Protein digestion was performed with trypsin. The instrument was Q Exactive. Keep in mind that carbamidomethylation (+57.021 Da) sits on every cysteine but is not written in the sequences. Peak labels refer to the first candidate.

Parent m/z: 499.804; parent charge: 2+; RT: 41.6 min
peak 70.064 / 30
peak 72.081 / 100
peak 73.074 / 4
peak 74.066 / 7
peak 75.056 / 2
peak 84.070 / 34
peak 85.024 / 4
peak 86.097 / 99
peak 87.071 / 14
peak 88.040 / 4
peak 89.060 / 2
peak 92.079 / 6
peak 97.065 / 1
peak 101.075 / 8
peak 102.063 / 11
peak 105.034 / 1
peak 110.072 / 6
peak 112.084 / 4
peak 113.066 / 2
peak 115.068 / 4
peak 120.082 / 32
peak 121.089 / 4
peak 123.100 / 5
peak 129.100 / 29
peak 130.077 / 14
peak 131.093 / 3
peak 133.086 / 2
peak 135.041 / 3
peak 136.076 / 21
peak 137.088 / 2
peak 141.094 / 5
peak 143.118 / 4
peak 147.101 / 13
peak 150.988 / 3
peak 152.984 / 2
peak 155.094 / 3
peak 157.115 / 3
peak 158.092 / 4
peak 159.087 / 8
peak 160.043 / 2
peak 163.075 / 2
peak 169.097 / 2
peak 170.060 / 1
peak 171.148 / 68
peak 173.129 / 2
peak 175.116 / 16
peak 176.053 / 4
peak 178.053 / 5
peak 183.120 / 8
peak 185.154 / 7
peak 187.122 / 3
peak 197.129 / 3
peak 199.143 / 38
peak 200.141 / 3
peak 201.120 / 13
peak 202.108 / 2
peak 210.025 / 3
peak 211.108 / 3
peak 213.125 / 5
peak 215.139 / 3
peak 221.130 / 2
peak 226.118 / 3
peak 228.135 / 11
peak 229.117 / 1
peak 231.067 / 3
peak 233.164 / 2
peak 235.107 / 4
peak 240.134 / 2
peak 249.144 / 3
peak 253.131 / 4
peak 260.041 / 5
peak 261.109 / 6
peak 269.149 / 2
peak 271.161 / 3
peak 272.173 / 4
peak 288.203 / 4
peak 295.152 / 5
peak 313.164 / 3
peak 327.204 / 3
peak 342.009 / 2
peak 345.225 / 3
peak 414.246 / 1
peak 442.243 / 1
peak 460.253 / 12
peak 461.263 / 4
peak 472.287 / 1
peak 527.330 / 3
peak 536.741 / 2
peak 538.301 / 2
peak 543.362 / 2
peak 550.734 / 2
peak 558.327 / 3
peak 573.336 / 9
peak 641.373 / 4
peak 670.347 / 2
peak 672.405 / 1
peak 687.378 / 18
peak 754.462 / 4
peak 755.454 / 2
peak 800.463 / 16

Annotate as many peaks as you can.
y(1) (175.116), y(2) (288.203), y(3) (345.225), y(4) (460.253), y(5) (573.336), y(6) (687.378), y(7) (800.463), b(2) (199.143), y(1)-17 (158.092), y(4)-18 (442.243), y(6)-17 (670.347), a(2) (171.148), internal IN-28 (200.141), internal IS(fo)-18 (211.108), internal IN (228.135), internal IS(fo) (229.117), internal VIN (327.204), immonium V (72.081), immonium L/I (86.097)

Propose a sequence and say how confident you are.
VVINIS(fo)GLR (strong, 90%)

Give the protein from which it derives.
Potassium voltage-gated channel subfamily A member 1 (Kcna1, P16388), residues 39 to 47 (not unique: other genes encoding it, 2).

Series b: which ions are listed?
b2.

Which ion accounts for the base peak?
mz=72.081; ion=immonium V; description=the immonium ion of valine